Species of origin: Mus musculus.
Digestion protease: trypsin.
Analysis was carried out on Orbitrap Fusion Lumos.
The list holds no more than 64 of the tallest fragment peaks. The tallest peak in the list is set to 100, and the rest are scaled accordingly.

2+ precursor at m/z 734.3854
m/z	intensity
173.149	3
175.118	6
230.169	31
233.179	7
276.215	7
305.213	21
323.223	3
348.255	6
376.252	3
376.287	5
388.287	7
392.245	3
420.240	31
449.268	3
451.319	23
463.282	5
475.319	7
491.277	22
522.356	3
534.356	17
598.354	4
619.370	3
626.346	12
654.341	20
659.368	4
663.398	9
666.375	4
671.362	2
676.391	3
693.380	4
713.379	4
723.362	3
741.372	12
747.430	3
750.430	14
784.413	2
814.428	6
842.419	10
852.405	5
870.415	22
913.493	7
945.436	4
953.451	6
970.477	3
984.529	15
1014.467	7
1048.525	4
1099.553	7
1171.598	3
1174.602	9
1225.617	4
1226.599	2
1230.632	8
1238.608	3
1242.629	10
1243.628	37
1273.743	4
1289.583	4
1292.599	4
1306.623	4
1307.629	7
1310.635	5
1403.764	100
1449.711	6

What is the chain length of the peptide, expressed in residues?
7 amino acid residues.

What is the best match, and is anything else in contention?
(tmtpro)-DAYSEM(ox)K(tmtpro) 99%

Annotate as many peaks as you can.
451.319 y1 +K(tmtpro); 598.354 y2 +M(ox); 814.428 y4 +SE; 1048.525 y6 +AY; 420.240 b1 +(tmtpro)-D; 491.277 b2 +A; 654.341 b3 +Y; 741.372 b4 +S; 870.415 b5 +E; 534.356 y2-CH4SO; 663.398 y3-CH4SO; 750.430 y4-CH4SO; 913.493 y5-CH4SO; 984.529 y6-CH4SO; 723.362 b4-H2O; 852.405 b5-H2O; 953.451 b6-CH4SO; 392.245 a1; 463.282 a2; 626.346 a3; 713.379 a4; 842.419 a5; 305.213 tag ion

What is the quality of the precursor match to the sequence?
The calculated m/z comes out at 734.3859, for an error of -0.7 ppm.

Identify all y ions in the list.
y1, y2, y4 and y6.